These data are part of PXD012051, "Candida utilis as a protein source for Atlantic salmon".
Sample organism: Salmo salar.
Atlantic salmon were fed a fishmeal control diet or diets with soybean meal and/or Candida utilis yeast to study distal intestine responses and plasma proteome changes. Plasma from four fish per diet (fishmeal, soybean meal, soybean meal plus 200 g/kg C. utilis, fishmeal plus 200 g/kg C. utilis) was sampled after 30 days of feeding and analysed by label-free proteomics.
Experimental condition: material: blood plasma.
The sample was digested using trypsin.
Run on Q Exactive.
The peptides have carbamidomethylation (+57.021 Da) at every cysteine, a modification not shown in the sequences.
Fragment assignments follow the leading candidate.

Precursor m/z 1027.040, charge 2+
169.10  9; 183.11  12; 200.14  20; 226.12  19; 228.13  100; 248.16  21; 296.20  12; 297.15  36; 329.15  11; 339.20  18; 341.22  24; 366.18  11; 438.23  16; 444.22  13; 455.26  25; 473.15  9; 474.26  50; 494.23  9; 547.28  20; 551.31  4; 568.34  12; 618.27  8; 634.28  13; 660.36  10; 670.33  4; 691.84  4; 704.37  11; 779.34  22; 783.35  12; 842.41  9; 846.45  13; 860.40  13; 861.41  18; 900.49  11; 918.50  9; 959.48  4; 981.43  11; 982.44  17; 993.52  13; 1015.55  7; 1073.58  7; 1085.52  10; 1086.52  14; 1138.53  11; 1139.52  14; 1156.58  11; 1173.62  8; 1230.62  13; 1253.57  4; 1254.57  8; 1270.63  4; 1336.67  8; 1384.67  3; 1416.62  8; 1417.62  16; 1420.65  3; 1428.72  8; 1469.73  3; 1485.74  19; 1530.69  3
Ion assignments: y6+ (779.34), y10+ (1230.62), y12+ (1428.72), y13+ (1485.74), b2+ (228.13), b3+ (341.22), b4+ (455.26), b5+ (568.34), b4-NH3+ (438.23), b5-NH3+ (551.31), a2+ (200.14), int(PIQ) (339.20), int(IHD) (366.18), int(QIHD) (494.23), int(PIQIHD) (704.37)
Suggested sequence: INLNLGPTPIQIHDLTYM
P(correct): 90%
Modifications: none | Elemental formula: C93H149N23O27S | Calculated monoisotopic mass: 2052.0714 Da | Share of listed intensity explained: 37% | Bonds covered: 7 of 17 | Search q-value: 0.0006 | Measured neutral mass: 2052.065 Da | Termini: one end was not made by the enzyme | Stretches of unproven order: I1-N2, P7-T8, P9-I12, H13-M18